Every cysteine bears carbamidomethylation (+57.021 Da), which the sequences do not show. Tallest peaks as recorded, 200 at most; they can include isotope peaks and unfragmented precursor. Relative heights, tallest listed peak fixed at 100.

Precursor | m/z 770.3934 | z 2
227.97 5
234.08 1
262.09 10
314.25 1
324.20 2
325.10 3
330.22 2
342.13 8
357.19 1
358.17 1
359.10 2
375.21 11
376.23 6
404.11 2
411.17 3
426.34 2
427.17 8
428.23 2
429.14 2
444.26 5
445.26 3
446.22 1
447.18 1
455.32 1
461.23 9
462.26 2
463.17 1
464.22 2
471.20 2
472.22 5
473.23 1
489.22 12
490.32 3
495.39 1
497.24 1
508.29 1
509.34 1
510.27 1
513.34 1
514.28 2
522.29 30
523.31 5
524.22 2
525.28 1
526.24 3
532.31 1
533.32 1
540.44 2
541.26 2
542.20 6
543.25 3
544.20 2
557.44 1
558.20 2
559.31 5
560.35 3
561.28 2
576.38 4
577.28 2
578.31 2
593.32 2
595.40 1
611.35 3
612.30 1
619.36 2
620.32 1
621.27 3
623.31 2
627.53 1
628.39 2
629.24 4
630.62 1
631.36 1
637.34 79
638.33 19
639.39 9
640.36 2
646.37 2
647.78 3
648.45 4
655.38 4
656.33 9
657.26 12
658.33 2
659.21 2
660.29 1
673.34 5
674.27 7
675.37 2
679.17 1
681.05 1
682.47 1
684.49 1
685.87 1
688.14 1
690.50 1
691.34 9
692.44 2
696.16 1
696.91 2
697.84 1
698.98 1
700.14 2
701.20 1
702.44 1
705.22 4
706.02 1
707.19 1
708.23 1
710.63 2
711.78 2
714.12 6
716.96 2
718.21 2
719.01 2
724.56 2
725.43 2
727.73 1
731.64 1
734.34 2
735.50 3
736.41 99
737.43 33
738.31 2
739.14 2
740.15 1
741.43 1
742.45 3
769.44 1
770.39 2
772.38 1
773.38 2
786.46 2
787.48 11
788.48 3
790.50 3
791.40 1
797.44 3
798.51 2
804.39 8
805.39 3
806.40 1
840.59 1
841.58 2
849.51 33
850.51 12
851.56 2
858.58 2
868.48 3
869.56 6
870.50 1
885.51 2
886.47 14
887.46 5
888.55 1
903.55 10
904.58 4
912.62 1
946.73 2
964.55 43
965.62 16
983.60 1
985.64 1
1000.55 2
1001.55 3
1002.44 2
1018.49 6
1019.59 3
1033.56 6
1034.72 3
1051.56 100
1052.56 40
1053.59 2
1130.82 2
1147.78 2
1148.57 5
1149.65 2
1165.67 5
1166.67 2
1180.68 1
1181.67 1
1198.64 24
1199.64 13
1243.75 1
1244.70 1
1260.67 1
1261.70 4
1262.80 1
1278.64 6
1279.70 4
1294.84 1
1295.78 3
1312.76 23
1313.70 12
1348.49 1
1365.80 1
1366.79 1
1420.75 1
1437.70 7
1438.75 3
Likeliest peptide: LNNFSDIVDFLSR, very high
Modifications: none | Molecular formula: C69H106N18O22 | Monoisotopic mass: 1538.7729 Da | Matched intensity: 74% | Bond coverage: 10 of 12 | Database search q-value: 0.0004 | Protein's organism: Mesomycoplasma hyopneumoniae | Measured neutral mass: 1538.772 Da | Order taken from the database: L1-N2, S12-R13
Peak annotations: {"262.09": "y2", "324.20": "b3-18", "325.10": "b3-17", "342.13": "b3", "375.21": "y3", "461.23": "a4", "471.20": "b4-18", "472.22": "b4-17", "473.23": "b4-17 iso1", "489.22": "b4", "490.32": "b4 iso1", "522.29": "y4", "523.31": "y4 iso1", "559.31": "b5-17", "576.38": "b5", "577.28": "b5 iso1", "619.36": "y5-18", "637.34": "y5", "638.33": "y5 iso1", "657.26": "y11^2", "673.34": "b6-18", "674.27": "b6-17", "675.37": "b6-17 iso1", "691.34": "b6", "692.44": "b6 iso1", "736.41": "y6", "737.43": "y6 iso1", "786.46": "b7-18", "787.48": "b7-17", "788.48": "b7-17 iso1", "804.39": "b7", "805.39": "b7 iso1", "849.51": "y7", "850.51": "y7 iso1", "885.51": "b8-18", "886.47": "b8-17", "887.46": "b8-17 iso1", "903.55": "b8", "904.58": "b8 iso1", "964.55": "y8", "965.62": "y8 iso1", "1001.55": "b9-17", "1002.44": "b9-17 iso1", "1018.49": "b9", "1019.59": "b9 iso1", "1033.56": "y9-18", "1034.72": "y9-18 iso1", "1051.56": "y9", "1052.56": "y9 iso1", "1148.57": "b10-17", "1149.65": "b10-17 iso1", "1165.67": "b10", "1166.67": "b10 iso1", "1198.64": "y10", "1199.64": "y10 iso1", "1261.70": "b11-17", "1262.80": "b11-17 iso1", "1278.64": "b11", "1279.70": "b11 iso1", "1312.76": "y11", "1313.70": "y11 iso1"}

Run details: Organisms in this study: Mesomycoplasma hyopneumoniae 232 and Mycoplasma feriruminatoris. Sample details: strain: 232; material: cells; medium: Hayflick medium without glucose with 0.5% sodium pyruvate; time: 48 h growth. For digestion, trypsin was used. The peptide ions were fragmented by CID; the mass spectrometer was LTQ Orbitrap Velos. Fragments were measured at unit resolution, so match them within 0.5 m/z.